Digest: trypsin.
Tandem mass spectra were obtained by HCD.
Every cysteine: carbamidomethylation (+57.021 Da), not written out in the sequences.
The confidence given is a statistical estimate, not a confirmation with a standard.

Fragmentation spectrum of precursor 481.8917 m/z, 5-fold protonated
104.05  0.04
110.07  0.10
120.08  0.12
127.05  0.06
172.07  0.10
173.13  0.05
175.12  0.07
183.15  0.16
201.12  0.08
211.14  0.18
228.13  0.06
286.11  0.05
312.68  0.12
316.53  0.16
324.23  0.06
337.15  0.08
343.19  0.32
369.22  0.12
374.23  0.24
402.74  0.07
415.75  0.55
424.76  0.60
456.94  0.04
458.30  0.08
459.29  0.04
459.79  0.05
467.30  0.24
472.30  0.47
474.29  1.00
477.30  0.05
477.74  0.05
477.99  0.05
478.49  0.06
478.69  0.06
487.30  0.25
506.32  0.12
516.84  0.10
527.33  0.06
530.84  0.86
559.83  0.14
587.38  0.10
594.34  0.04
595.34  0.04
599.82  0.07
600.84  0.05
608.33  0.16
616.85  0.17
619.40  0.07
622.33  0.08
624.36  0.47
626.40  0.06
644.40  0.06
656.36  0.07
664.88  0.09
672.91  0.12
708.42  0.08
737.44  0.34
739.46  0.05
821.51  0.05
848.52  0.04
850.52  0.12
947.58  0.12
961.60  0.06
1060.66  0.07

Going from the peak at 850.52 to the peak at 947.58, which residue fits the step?
The step is 97.06; proline (P) has residue mass 97.05 and matches it.

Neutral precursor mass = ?
It is 2404.422 Da, since (m/z − 1.00728) × 5 gives that value.

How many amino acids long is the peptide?
It has 21 residues.

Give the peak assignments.
110.07 = immonium H, 172.07 = int NG, 175.12 = y1+, 183.15 = int PL-CO, 211.14 = int PL, 228.13 = int LN, 286.11 = int NGN, 312.68 = y5++, 316.53 = y8+++, 324.23 = int PLL, 343.19 = int LQT, 369.22 = y6++, 374.23 = b6++, 415.75 = b7-H2O++, 424.76 = b7++, 472.30 = b8-H2O++, 474.29 = y8++, 478.49 = precursor-NH3^5, 478.69 = precursor-NH3^5 iso1, 487.30 = y4+, 506.32 = b4+, 530.84 = b9++, 559.83 = y10++, 587.38 = b10++, 608.33 = y11-NH3++, 616.85 = y11++, 619.40 = b5+, 624.36 = y5+, 644.40 = b11++, 664.88 = y12-NH3++, 672.91 = b12++, 737.44 = y6+, 848.52 = b7+, 850.52 = y7+, 947.58 = y8+, 961.60 = b8+, 1060.66 = b9+

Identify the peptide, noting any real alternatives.
RLVHLQTLVLNGNPLLHAQLR, 99%